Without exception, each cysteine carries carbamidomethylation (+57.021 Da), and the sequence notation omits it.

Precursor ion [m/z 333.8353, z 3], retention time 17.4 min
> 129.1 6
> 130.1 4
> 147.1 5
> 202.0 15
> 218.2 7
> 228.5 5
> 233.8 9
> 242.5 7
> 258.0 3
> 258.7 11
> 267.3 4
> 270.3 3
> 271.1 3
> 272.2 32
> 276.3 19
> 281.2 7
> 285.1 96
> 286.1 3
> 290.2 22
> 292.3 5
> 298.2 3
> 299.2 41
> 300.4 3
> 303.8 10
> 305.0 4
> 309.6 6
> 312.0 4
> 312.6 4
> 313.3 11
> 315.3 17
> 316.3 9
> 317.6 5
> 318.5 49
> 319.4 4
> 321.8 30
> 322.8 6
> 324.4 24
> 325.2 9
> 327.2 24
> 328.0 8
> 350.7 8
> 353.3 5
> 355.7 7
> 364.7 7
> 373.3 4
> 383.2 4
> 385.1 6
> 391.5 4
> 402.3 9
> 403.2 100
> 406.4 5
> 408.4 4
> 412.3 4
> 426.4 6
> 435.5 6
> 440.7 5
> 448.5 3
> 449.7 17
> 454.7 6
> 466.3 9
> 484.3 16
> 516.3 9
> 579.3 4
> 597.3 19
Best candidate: TSHSAIMSR(+10.01), probability 0.99
Molecular formula: C33[13C]6H68N10[15N]4O14S
Theoretical neutral mass: 998.4843 Da
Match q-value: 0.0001
Observed mass: 998.484 Da
What each peak is: 233.8 is b5-H2O^2 | 258.7 is y4^2 | 272.2 is y2 | 290.2 is b6-H2O^2 | 298.2 is a3 | 299.2 is b6^2 | 403.2 is y3 | 449.7 is y8^2 | 466.3 is b5-H2O | 484.3 is b5 | 516.3 is y4 | 597.3 is b6

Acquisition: Sample: Staphylococcus aureus subsp. aureus str. Newman. Protease used: trypsin. Method used for fragmentation: CID. Fragment masses are of low resolution, good to about 0.5 m/z.